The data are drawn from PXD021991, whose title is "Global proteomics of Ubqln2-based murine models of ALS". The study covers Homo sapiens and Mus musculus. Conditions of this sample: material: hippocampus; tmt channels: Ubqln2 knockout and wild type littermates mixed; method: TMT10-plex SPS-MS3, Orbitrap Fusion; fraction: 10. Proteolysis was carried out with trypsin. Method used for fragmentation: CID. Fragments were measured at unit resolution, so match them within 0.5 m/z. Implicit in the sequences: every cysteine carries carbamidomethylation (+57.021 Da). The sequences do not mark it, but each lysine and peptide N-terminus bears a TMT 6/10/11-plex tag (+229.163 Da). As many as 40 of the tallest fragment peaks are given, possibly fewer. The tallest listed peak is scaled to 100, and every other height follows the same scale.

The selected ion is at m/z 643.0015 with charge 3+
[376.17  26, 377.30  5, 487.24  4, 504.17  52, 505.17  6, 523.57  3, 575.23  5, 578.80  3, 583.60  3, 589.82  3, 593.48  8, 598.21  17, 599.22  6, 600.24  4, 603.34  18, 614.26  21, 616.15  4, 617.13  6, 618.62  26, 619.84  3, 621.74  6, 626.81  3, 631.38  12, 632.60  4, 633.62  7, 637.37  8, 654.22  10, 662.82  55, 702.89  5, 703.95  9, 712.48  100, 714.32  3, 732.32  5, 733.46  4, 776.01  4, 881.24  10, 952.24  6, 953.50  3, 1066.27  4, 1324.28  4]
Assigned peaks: 376.17 [y1] | 504.17 [y2] | 603.34 [y3] | 732.32 [y4] | 523.57 [y7^2+] | 881.24 [b5] | 952.24 [b6] | 1066.27 [b7] | 598.21 [b8^2+] | 662.82 [b9^2+] | 712.48 [b10^2+] | 487.24 [y2-NH3] | 714.32 [y4-H2O] | 654.22 [b9-H2O^2+ or b9-NH3^2+] | 377.30 [y1 iso1] | 505.17 [y2 iso1]
Putative IDs: {"M[Oxidation]FDLEANEEVQK": "near certain, 99%"}
Chemical formula: C78[13C]8H137N17[15N]2O28S
Theoretical neutral mass: 1925.9810 Da
Precursor mass error: +0.9 ppm
Intensity explained: 67%
Backbone bonds with an ion: 7 of 11
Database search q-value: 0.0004